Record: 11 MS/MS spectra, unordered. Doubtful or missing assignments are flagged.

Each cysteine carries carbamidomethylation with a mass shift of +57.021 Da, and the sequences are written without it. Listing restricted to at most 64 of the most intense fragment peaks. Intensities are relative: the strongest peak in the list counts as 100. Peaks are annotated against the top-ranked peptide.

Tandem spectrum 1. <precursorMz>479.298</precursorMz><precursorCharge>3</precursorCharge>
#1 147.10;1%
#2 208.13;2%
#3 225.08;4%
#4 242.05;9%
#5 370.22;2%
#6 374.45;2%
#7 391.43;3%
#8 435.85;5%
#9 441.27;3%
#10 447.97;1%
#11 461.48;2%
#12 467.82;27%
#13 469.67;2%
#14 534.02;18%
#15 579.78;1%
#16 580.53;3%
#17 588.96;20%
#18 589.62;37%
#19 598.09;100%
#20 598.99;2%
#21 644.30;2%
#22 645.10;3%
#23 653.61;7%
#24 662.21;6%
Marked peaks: 225.08 = b2-NH3 | 242.05 = b2 | 370.22 = b3 | 391.43 = y8++ | 534.02 = y11++ | 588.96 = y12-H2O++ | 598.09 = y12++ | 662.21 = y13++
Match: LQQVSVHGLAAGKK
How sure: 95%

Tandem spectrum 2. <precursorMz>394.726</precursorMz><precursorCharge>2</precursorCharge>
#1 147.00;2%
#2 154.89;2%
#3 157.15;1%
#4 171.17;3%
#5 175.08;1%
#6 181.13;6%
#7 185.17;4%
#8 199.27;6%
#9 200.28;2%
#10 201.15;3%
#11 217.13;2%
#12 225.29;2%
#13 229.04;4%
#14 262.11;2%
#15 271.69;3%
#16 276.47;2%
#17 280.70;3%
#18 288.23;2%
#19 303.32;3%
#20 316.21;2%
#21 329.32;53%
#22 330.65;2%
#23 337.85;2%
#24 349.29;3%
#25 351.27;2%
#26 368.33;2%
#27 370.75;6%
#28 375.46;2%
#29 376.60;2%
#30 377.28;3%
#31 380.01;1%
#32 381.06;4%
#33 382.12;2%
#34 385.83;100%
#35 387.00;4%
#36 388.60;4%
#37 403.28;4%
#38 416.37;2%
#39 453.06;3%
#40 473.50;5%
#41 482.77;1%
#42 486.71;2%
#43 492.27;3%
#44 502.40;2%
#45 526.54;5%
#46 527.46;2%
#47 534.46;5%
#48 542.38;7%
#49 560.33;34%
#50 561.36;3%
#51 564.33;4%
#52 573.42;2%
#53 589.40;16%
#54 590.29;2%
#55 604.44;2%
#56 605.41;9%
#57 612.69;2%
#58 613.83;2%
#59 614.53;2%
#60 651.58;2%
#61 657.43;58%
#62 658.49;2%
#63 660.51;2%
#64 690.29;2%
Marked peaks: 201.15 = a2 | 229.04 = b2 | 288.23 = a3 | 303.32 = y2 | 329.32 = y6++ | 385.83 = p-H2O++ | 542.38 = y5-H2O | 560.33 = y5 | 561.36 = y5 isotope | 657.43 = y6 | 658.49 = y6 isotope
Match: MPSAVKR
How sure: 80%

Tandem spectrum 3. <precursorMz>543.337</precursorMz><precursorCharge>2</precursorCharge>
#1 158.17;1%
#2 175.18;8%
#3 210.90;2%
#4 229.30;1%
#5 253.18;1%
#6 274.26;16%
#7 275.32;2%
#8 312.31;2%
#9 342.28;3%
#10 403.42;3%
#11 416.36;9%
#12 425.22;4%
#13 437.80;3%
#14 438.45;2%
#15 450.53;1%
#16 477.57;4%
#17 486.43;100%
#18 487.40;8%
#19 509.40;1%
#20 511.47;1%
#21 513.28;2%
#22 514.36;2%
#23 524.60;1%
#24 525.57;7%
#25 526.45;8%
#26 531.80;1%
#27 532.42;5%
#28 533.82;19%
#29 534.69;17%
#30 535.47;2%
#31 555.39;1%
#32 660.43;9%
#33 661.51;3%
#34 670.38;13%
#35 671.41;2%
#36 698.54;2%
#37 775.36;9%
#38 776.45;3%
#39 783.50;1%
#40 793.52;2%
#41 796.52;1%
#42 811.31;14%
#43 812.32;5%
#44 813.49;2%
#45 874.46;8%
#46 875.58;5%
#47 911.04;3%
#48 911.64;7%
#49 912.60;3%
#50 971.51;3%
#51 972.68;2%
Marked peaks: nothing assigned
Match: not identified

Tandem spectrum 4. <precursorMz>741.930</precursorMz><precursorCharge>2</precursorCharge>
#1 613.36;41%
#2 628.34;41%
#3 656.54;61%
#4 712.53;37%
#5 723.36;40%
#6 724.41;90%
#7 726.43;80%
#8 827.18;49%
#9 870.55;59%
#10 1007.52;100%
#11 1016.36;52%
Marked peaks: 613.36 = b6 | 656.54 = y6 | 726.43 = b7 | 870.55 = y8
Match: ALLSEVITPEIAAR
How sure: 60%

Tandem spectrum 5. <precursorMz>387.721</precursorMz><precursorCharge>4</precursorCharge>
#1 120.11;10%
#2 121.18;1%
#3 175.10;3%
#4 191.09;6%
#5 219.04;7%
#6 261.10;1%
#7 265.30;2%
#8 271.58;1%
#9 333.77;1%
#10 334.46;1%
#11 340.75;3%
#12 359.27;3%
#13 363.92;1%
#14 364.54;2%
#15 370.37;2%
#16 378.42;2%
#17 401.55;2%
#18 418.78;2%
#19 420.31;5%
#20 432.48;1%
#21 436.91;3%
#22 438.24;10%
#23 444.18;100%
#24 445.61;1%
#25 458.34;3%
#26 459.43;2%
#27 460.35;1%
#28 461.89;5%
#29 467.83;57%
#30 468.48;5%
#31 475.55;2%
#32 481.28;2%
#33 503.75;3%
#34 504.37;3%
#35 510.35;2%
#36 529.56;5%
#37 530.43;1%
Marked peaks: 120.11 = immonium F | 175.10 = y1 | 191.09 = a2 | 265.30 = y5++ | 359.27 = y3 | 438.24 = y13-H2O+++ or y13-NH3+++ | 444.18 = y13+++ | 458.34 = y4 | 467.83 = y14+++ | 503.75 = y10++ | 510.35 = b10++
Match: FAADHGLAVHAVALR
How sure: 98%

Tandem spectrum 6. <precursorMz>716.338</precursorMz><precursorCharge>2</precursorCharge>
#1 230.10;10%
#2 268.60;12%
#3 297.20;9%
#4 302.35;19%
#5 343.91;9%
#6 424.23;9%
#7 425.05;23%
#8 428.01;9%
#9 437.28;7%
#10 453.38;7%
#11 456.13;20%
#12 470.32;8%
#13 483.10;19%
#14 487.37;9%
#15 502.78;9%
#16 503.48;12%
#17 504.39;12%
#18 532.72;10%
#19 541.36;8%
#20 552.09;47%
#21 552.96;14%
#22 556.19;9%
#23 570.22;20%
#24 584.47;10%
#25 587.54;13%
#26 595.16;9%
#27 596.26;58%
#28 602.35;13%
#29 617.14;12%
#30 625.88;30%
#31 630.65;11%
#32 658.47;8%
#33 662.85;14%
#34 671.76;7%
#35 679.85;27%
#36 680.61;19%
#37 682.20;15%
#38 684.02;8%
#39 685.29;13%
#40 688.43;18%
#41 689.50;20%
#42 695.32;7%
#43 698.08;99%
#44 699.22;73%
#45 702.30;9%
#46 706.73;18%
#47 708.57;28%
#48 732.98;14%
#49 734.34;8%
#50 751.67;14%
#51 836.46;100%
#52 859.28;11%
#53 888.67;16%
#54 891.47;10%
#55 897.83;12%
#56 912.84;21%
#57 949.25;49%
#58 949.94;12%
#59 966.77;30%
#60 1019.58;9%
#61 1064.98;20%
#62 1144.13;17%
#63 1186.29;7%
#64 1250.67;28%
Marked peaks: nothing assigned
Match: unknown

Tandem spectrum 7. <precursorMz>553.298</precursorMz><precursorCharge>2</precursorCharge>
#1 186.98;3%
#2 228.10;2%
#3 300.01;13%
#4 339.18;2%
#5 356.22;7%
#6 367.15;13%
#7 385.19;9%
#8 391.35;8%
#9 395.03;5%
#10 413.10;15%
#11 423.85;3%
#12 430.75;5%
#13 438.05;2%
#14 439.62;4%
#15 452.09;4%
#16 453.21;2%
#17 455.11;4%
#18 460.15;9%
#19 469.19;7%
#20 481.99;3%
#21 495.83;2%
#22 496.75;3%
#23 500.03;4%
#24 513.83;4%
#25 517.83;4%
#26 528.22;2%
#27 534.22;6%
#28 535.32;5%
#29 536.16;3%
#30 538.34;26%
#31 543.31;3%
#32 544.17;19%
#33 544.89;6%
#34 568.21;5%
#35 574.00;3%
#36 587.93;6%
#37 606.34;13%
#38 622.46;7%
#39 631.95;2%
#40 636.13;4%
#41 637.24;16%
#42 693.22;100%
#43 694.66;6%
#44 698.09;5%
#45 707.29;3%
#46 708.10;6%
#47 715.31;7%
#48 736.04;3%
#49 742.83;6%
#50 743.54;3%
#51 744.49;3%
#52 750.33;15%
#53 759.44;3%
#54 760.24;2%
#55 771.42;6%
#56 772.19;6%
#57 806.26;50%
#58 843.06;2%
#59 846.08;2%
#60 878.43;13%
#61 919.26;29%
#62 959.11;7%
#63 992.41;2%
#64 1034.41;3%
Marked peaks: nothing assigned
Match: unidentified

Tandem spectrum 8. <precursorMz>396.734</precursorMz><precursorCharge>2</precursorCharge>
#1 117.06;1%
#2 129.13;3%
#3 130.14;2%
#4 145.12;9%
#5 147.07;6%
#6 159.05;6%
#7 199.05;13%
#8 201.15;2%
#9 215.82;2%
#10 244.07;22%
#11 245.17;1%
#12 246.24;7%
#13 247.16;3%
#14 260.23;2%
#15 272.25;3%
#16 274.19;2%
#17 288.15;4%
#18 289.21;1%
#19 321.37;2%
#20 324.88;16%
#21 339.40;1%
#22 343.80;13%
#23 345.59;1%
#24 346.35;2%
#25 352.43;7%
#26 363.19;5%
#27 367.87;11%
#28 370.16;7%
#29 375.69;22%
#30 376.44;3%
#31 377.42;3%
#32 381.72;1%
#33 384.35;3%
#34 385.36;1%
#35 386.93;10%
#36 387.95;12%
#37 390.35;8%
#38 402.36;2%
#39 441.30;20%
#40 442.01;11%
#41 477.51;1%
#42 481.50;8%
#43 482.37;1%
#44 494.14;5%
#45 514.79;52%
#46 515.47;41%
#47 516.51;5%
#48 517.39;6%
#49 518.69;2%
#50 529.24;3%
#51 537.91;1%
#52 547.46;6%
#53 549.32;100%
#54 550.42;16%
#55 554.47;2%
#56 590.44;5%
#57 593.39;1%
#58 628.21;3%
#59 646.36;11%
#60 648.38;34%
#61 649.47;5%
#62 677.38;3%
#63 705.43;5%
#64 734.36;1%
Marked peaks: 129.13 = y1-H2O | 145.12 = b2 | 147.07 = y1 | 244.07 = b3 | 246.24 = y2 | 324.88 = y6++ | 363.19 = a4 | 387.95 = p-H2O++ | 529.24 = b6-H2O | 549.32 = y5 | 550.42 = y5 isotope | 646.36 = b7 | 648.38 = y6 | 649.47 = y6 isotope | 705.43 = y7
Match: SGVFGVVK
How sure: 98%

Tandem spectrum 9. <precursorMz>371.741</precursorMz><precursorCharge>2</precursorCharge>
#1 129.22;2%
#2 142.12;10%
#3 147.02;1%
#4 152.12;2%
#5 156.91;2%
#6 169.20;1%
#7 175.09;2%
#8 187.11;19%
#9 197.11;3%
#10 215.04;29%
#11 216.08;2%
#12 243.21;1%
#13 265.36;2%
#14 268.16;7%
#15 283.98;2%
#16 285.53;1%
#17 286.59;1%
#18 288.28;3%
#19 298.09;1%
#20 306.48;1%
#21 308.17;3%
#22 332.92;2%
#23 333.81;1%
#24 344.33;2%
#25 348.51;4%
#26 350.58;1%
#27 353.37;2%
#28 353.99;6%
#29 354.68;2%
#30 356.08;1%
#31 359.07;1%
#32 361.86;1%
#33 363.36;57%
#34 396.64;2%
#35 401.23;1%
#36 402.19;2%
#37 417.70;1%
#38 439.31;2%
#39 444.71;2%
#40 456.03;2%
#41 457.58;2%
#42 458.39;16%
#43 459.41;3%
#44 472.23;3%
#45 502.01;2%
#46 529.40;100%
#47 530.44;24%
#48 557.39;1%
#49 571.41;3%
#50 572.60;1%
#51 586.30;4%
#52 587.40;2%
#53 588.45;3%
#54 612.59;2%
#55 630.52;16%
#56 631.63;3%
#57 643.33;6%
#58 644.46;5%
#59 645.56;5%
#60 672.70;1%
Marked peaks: nothing assigned
Match: unassigned

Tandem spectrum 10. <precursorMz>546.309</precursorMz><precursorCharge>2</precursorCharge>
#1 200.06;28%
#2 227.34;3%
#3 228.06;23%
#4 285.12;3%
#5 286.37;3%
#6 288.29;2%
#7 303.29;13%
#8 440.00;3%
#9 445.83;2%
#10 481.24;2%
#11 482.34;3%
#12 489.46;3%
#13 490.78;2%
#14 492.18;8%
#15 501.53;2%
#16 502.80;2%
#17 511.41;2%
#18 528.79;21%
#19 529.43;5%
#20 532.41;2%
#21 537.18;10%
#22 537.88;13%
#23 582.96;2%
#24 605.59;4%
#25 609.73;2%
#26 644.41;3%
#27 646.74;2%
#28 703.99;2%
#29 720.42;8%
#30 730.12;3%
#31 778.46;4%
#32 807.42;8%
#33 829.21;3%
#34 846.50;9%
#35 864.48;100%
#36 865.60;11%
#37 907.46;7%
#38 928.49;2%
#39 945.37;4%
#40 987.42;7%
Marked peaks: 200.06 = a2 | 228.06 = b2 | 285.12 = b3 | 303.29 = y5++ | 489.46 = y9++ | 492.18 = y4 | 537.18 = p-H2O++ | 720.42 = y6 | 807.42 = y7 | 846.50 = b8 | 864.48 = y8 | 865.60 = y8 isotope | 928.49 = b9-NH3 | 945.37 = b9
Match: NLGSDLFVVK
How sure: 99%

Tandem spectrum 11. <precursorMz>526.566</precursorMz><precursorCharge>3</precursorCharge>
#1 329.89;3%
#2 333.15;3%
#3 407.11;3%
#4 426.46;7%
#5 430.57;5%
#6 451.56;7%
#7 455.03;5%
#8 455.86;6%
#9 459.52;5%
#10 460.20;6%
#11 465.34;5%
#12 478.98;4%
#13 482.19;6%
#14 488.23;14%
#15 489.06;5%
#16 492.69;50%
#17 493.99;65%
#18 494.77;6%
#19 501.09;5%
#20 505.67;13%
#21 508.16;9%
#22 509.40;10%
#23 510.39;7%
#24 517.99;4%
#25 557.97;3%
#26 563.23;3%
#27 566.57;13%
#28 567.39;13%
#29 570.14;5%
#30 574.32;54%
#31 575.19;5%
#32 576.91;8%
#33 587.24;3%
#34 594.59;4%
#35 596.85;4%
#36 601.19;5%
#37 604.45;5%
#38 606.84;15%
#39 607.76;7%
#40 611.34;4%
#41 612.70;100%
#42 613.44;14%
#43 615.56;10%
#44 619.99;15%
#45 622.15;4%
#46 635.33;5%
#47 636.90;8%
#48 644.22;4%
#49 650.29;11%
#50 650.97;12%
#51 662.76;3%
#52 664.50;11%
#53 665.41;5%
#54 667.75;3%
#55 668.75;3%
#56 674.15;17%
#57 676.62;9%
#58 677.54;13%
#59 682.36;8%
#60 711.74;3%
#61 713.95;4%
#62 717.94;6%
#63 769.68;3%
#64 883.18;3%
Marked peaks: nothing assigned
Match: not identified

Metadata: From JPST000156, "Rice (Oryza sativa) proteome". Sample species: Oryza sativa. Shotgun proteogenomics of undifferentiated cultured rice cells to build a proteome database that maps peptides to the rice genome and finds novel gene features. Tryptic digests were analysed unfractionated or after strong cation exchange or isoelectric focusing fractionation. Proteins were proteolysed with trypsin. For these measurements the instrument was LTQ Orbitrap. Fragment masses are of low resolution, good to about 0.5 m/z.